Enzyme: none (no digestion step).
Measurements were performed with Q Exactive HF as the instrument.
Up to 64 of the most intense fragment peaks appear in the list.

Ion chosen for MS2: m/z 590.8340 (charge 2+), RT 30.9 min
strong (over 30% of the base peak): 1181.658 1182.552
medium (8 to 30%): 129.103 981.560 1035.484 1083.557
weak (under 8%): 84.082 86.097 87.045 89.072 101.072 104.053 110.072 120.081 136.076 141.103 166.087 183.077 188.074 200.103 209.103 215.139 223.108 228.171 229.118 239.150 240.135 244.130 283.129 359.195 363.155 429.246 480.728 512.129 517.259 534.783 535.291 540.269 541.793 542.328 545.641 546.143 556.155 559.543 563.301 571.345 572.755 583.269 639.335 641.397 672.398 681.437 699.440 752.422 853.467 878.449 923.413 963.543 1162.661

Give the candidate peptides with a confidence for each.
AQKTIVKETY - 0.99

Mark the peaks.
Imm-K-NH3 84.082 | Imm-L/I 86.097 | Imm-Q 101.072 | Imm-Y 136.076 | b2-NH3 183.077 | b2 200.103 | y2 283.129 | b4 429.246 | y4 540.269 | b5 542.328 | y5 639.335 | b6 641.397 | y6 752.422 | y7 853.467 | y8-H2O 963.543 | y8 981.560

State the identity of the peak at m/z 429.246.
Peak at m/z 429.246, assigned b4: the first 4 residues (AQKT), charge 1+.